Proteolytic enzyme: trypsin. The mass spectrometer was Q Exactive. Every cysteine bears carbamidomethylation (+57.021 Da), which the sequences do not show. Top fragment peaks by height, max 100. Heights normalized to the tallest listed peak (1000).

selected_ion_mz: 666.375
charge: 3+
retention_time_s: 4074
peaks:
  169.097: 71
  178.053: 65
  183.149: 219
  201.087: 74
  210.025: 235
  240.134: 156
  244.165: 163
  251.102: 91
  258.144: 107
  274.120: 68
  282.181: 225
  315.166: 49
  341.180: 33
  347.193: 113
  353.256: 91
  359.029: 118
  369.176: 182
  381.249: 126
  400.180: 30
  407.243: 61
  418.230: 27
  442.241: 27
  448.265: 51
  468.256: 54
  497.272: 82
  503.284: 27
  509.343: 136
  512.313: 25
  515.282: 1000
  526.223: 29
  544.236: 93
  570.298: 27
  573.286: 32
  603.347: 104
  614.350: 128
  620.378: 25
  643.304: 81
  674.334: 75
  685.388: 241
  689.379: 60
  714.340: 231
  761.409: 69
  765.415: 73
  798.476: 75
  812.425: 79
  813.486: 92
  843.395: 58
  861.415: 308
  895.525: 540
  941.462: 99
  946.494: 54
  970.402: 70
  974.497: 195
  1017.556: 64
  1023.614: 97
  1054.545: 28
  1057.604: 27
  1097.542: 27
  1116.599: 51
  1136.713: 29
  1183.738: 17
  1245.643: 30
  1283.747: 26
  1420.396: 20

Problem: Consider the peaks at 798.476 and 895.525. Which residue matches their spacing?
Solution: The step is 97.049; proline (P) has residue mass 97.053 and matches it.

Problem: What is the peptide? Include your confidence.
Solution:
#1 KDGAGDVAFIKPLAVPAAEK (prob. 99%)

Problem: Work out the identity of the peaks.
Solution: 515.282 y5, 895.525 y9, 861.415 b9, 685.388 y7, 714.340 b8, 282.181 PLA internal, 974.497 b10, 369.176 PAAE internal, 240.134 PAA internal, 614.350 y6, 381.249 PLAV internal, 347.193 y3, 258.144 y5^2, 1023.614 y10, 544.236 b6, 497.272 y5-H2O, 643.304 b7, 798.476 y8, 201.087 AE internal, 169.097 PA internal, 843.395 b9-H2O, 946.494 a10, 448.265 y9^2, 526.223 b6-H2O, 1136.713 y11, 418.230 y4, 512.313 y10^2

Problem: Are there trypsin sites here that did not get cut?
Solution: The enzyme failed to cut after K1, giving a count of 1.

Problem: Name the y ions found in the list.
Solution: y3, y4, y5, y6, y7, y8, y9, y10 and y11.